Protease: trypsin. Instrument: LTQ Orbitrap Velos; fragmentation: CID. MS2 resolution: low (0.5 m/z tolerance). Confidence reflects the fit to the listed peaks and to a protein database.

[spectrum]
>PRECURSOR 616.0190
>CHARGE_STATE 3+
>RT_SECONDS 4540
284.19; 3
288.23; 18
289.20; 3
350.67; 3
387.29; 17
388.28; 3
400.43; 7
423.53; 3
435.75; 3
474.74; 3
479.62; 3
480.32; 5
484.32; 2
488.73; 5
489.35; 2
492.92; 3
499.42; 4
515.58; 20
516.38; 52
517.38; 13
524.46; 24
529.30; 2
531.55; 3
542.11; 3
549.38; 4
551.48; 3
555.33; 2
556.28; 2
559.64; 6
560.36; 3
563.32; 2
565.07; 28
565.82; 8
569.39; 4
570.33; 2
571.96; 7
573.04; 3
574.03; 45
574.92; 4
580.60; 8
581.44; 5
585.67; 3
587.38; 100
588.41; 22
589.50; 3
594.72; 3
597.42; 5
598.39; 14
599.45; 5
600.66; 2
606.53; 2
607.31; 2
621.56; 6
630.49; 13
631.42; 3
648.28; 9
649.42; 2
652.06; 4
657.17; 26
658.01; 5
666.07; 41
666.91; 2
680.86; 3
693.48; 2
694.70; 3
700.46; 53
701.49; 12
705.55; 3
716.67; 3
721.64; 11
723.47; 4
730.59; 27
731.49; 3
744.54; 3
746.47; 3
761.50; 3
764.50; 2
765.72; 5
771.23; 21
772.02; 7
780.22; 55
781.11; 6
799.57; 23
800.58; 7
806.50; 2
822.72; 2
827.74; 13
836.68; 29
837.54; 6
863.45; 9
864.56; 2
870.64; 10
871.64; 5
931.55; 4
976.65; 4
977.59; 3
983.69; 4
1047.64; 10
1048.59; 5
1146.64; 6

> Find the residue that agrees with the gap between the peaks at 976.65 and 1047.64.
The interval measures 70.99 and matches alanine (A), residue mass 71.04.

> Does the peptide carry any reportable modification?
Modifications to report: none.

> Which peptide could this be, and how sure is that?
- SKDFNTAVLAVLAEVIR | 99%

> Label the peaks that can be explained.
288.23 y2
387.29 y3
516.38 y4
587.38 y5
700.46 y6
799.57 y7
870.64 y8
983.69 y9
863.45 b8
976.65 b9
1047.64 b10
524.46 b10 2+
1146.64 b11
574.03 b11 2+
630.49 b12 2+
666.07 b13 2+
730.59 b14 2+
780.22 b15 2+
836.68 b16 2+
515.58 b10-H2O 2+
565.07 b11-H2O 2+
657.17 b13-H2O 2+
721.64 b14-H2O 2+
771.23 b15-H2O 2+
827.74 b16-H2O 2+
388.28 y3 M+1
517.38 y4 M+1
588.41 y5 M+1
701.49 y6 M+1
800.58 y7 M+1
864.56 b8 M+1
871.64 y8 M+1
977.59 b9 M+1
1048.59 b10 M+1

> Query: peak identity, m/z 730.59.
m/z 730.59 is due to b14 2+, that is, the first 14 residues (SKDFNTAVLAVLAE), charge 2+.

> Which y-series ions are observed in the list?
y2, y3, y4, y5, y6, y7, y8 and y9.